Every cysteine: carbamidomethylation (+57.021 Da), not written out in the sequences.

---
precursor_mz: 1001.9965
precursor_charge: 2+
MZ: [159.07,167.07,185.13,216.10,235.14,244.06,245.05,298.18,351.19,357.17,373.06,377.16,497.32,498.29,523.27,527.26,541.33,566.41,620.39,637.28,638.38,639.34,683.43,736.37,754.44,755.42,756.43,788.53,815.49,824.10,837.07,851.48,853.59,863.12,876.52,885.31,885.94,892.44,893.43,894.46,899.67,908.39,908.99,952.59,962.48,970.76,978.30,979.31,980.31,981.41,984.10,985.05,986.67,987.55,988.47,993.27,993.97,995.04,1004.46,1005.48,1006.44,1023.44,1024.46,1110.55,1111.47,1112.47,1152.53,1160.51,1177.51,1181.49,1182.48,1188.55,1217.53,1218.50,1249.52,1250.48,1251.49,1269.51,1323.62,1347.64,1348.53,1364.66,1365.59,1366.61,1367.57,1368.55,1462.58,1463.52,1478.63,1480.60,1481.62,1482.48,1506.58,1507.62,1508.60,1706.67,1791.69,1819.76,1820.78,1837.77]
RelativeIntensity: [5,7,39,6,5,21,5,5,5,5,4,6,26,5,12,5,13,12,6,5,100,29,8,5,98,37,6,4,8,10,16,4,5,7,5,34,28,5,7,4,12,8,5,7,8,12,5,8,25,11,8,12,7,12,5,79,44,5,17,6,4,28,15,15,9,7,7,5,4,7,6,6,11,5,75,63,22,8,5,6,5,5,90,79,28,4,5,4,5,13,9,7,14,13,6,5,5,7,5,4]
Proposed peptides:
1. GWLR[+10.0083]DPSASPGDAGEQAIR[+10.0083] 0.99
Calculated monoisotopic mass: 2001.9771 Da | Share of listed intensity explained: 70% | Residues the ladder does not order: G1-W2, P6-S7, P10-D12, A13-E15, Q16-A17
Identified fragments: 185.13 (y1 +R[+10.0083]) | 298.18 (y2 +I) | 497.32 (y4 +QA) | 754.44 (y7 +AGE) | 1023.44 (y10 +PGD) | 1110.55 (y11 +S) | 1181.49 (y12 +A) | 1365.59 (y14 +PS) | 1480.60 (y15 +D) | 824.10 (y16^2 +R[+10.0083]) | 244.06 (b2 +GW) | 357.17 (b3 +L) | 523.27 (b4 +R[+10.0083]) | 638.38 (b5 +D) | 893.43 (b8 +PSA) | 980.31 (b9 +S) | 1249.52 (b12 +PGD) | 1506.58 (b15 +AGE) | 167.07 (y1-H2O) | 351.19 (y3-H2O) | 736.37 (y7-H2O) | 851.48 (y8-H2O) | 908.39 (y9-H2O) | 1347.64 (y14-H2O) | 1462.58 (y15-H2O) | 620.39 (b5-H2O) | 876.52 (b8-NH3) | 962.48 (b9-H2O) | 216.10 (a2) | 1478.63 (a15) | 683.43 (y6 or y14^2) | 993.27 (precursor-H2O^2) | 993.97 (precursor-NH3^2) | 159.07 (imm(W)) | 498.29 (y4 M+1) | 639.34 (b5 M+1) | 755.42 (y7 M+1) | 894.46 (b8 M+1) | 981.41 (b9 M+1) | 1024.46 (y10 M+1) | 1111.47 (y11 M+1) | 1182.48 (y12 M+1) | 1250.48 (b12 M+1) | 1366.61 (y14 M+1) | 1463.52 (y15-H2O M+1) | 1481.62 (y15 M+1) | 1507.62 (b15 M+1)

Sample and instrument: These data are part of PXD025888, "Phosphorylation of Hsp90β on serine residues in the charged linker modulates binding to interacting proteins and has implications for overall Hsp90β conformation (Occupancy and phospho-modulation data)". The sample analysed here came from Homo sapiens. The instrument used was Orbitrap Fusion. Fragments were measured at unit resolution, so match them within 0.5 m/z.